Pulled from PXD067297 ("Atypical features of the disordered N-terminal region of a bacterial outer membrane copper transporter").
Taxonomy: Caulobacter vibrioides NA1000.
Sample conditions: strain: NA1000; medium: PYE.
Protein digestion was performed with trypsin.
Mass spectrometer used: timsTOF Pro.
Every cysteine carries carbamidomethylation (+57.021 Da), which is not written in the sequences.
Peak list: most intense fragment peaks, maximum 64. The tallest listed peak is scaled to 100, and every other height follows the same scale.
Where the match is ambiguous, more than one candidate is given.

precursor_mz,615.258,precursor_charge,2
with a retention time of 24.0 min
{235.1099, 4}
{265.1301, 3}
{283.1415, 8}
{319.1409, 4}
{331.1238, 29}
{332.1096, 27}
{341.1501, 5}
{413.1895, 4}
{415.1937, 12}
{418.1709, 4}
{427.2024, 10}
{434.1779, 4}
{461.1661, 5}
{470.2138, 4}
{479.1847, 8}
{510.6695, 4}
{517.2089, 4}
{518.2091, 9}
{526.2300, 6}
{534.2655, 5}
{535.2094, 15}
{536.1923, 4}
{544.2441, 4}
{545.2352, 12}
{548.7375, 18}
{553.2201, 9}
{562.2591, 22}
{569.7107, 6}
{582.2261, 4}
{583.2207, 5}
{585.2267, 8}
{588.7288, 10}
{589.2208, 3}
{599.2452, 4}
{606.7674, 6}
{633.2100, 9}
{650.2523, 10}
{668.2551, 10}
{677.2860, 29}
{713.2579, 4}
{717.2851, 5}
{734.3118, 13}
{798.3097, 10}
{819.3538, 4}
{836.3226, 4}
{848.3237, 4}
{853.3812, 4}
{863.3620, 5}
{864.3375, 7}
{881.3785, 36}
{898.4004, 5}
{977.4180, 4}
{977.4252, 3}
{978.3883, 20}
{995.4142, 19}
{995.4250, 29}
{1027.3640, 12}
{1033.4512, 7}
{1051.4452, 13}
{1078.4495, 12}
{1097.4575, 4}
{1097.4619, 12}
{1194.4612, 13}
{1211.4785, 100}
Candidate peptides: {"GKNDFDGFNTD": 0.99}
PTMs: none | Formula: C52H72N14O21 | Monoisotopic mass: 1228.4996 Da | Explained intensity: 55% | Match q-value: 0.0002 | From protein: Vitamin B12 receptor (CCNA_01826, A0A0H3C7I0) | Location: 256-266 | Specificity: one end was not made by the enzyme
Fragment matches:
553.2201 → y5
668.2551 → y6 +D
415.1937 → b4
562.2591 → b5 +F
677.2860 → b6 +D
734.3118 → b7 +G
881.3785 → b8 +F
995.4250 → b9 +N
548.7375 → b10^2+ +T
331.1238 → y3-H2O
332.1096 → y3-NH3
479.1847 → y4-NH3
535.2094 → y5-H2O
536.1923 → y5-NH3
650.2523 → y6-H2O
798.3097 → y7-NH3
1027.3640 → y9-NH3
283.1415 → b3-NH3
544.2441 → b5-H2O
545.2352 → b5-NH3
717.2851 → b7-NH3
863.3620 → b8-H2O
864.3375 → b8-NH3
977.4180 → b9-H2O
978.3883 → b9-NH3
1078.4495 → b10-H2O
534.2655 → a5
853.3812 → a8
319.1409 → int GFN